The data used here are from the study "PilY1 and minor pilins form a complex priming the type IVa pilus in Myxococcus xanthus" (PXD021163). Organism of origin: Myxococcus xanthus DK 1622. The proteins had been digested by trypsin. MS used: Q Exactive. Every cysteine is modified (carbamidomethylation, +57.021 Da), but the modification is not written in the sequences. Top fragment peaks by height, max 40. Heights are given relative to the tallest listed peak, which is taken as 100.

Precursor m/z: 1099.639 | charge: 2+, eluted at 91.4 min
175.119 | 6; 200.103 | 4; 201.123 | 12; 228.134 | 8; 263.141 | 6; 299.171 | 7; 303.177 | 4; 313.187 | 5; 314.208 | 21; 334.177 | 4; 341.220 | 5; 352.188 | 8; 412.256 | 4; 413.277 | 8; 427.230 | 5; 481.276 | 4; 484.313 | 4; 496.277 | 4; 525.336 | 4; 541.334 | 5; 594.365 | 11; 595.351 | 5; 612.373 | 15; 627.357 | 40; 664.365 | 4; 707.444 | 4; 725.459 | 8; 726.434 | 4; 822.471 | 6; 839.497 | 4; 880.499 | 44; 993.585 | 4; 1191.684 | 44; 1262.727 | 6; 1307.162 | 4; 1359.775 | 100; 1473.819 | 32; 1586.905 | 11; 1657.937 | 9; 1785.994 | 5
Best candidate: SLLVQALNPAPTLPGVPQVQR [0.99]
Elemental formula: C99H168N28O28
Bonds covered: 15 of 20
Protein match: Response regulator (MXAN_5052, Q1D2B6)
Position in protein: 473-493
Peak annotations:
175.119 → y1
303.177 → y2
627.357 → y5
726.434 → y6
880.499 → y8
993.585 → y9
1191.684 → y11
1262.727 → y12
1359.775 → y13
1473.819 → y14
1586.905 → y15
1657.937 → y16
1785.994 → y17
201.123 → b2
314.208 → b3
413.277 → b4
541.334 → b5
612.373 → b6
725.459 → b7
839.497 → b8
594.365 → b6-H2O
595.351 → b6-NH3
707.444 → b7-H2O
822.471 → b8-NH3
200.103 → int(QA)
228.134 → int(VQ)
299.171 → int(VQA)
313.187 → int(QAL)
341.220 → int(LVQ)
412.256 → int(LVQA)
427.230 → int(QALN)